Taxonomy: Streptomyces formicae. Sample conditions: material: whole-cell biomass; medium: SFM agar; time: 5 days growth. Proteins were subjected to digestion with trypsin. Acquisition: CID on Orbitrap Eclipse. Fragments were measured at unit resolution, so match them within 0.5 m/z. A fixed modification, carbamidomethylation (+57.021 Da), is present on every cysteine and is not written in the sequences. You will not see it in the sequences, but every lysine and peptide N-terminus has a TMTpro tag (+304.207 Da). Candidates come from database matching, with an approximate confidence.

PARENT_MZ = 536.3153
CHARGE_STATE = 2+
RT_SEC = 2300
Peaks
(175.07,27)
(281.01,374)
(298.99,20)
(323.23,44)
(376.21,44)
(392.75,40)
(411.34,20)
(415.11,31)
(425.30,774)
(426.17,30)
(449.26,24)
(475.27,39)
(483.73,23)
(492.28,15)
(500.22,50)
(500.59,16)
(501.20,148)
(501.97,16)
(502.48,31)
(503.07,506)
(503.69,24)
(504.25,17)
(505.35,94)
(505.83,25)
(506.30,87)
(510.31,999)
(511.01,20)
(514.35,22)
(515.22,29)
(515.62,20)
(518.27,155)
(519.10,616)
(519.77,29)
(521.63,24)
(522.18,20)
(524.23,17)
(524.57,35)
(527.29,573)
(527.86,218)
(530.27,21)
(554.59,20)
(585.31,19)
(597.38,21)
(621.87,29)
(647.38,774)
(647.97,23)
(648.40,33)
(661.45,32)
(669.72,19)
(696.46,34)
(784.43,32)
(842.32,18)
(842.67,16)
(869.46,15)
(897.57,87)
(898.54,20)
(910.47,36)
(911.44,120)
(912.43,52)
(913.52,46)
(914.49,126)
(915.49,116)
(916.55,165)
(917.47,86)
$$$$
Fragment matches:
175.07,y1+
425.30,y3+
597.38,y5+
696.46,y6+
376.21,b1+
475.27,b2+
647.38,b4+
784.43,b5+
897.57,b6+
514.35,b3-H2O+
527.29,precursor-H2O++
426.17,y3+ 13C
898.54,b6+ 13C
Sequence: AVGDHLR - 80%
Precursor neutral mass: 1070.616 Da